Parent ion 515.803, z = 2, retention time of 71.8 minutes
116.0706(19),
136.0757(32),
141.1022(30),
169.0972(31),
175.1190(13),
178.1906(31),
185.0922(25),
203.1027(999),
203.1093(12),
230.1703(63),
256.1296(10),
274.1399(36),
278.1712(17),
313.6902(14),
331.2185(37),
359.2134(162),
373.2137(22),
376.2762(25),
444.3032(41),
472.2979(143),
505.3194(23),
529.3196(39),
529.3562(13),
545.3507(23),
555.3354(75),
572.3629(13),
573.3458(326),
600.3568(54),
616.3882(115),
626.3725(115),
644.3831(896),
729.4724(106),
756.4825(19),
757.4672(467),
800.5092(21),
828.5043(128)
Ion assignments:
203.1027 → y2
274.1399 → y3
359.2134 → b1
472.2979 → b2
573.3458 → b3
644.3831 → b4
757.4672 → b5
828.5043 → b6
185.0922 → y2-H2O
256.1296 → y3-H2O
555.3354 → b3-H2O
626.3725 → b4-H2O
331.2185 → a1
444.3032 → a2
545.3507 → a3
616.3882 → a4
729.4724 → a5
800.5092 → a6
141.1022 → int(AP-CO)
169.0972 → int(AP)
230.1703 → intact tag
Possible peptides:
#1 (tmt)-EITALAPS 0.99
Mods: a TMT 6/10/11-plex tag on the N-terminus | Formula: C43[13C]4H80N9[15N]O15 | Theoretical neutral mass: 1029.5909 Da | Explained intensity: 92% | Bonds covered: 6 of 7 | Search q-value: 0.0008

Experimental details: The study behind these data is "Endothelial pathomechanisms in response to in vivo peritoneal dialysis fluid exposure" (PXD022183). The sample originates from Homo sapiens. Digestion enzyme: trypsin. The instrument in this experiment was Q Exactive; ions were fragmented by HCD.